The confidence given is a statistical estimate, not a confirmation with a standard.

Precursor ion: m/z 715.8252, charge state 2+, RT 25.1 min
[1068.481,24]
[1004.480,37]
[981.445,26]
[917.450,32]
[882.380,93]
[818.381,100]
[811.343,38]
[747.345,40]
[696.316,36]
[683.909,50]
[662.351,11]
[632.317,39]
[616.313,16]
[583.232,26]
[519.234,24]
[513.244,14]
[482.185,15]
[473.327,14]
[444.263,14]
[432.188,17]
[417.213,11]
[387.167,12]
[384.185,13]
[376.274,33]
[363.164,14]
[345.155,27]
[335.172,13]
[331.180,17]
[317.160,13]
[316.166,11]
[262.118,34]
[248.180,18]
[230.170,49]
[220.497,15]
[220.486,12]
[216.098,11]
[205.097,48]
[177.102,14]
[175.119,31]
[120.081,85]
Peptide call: FGGTSVADLTC[Carbamidomethyl]M[Oxidation]R
Posterior probability: 0.99
Formula: C58H95N17O21S2 | Precursor mass error: +2.0 ppm | Bond coverage: 10 of 12 | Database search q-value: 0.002 | Order not shown by the fragments: F1-G2, C11-M12
Labelled peaks: 120.081 [imm(F)], 175.119 [y(1)], 177.102 [a(2)], 205.097 [b(2)], 216.098 [internal GGT], 262.118 [b(3)], 335.172 [a(4)], 345.155 [b(4)-H2O], 363.164 [b(4)], 432.188 [b(5)-H2O], 482.185 [y(3)], 519.234 [y(4)-CH4SO], 583.232 [y(4)], 632.317 [y(5)-CH4SO], 696.316 [y(5)], 747.345 [y(6)-CH4SO], 811.343 [y(6)], 818.381 [y(7)-CH4SO], 882.380 [y(7)], 917.450 [y(8)-CH4SO], 981.445 [y(8)], 1004.480 [y(9)-CH4SO], 1068.481 [y(9)]

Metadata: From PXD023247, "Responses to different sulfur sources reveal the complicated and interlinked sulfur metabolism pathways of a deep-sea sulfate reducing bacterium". Sample origin: Oceanidesulfovibrio marinus. Digestion protease: trypsin. Instrument and fragmentation method: Q Exactive Plus, HCD.